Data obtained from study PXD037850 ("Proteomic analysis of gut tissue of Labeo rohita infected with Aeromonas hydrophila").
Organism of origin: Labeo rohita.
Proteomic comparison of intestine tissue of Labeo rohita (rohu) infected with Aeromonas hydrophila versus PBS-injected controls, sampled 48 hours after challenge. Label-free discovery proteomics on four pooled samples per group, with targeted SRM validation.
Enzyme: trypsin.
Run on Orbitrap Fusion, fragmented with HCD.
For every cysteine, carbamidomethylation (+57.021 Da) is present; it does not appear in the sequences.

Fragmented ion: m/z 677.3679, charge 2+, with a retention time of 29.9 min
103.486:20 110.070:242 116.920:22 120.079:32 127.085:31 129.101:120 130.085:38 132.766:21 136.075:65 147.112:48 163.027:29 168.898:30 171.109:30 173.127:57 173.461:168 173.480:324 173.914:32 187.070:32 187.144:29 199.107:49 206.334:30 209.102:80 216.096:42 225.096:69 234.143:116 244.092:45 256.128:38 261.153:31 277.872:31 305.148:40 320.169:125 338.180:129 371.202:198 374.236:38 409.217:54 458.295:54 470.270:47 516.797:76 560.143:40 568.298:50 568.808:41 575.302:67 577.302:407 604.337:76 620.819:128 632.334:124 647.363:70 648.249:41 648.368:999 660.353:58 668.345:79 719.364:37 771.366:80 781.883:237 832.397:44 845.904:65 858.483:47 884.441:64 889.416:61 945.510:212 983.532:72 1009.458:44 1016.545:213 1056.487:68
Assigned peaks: [(110.070, "immonium H"), (120.079, "immonium F"), (129.101, "y1-H2O"), (130.085, "y1-NH3"), (147.112, "y1"), (173.127, "a2"), (234.143, "y2"), (320.169, "b3-H2O"), (338.180, "b3"), (371.202, "y3"), (409.217, "b4"), (470.270, "y4"), (568.298, "y10-H2O^2"), (577.302, "y10^2"), (620.819, "y11^2"), (858.483, "y7"), (945.510, "y8"), (983.532, "b9"), (1016.545, "y9")]
Putative peptide: LSHASFQIVHSK
Assignment confidence: near certain
PTMs: none | Precursor error: +0.9 ppm | Intensity explained: 38% | Bonds covered: 9 of 11 | Order taken from the database: F6-I8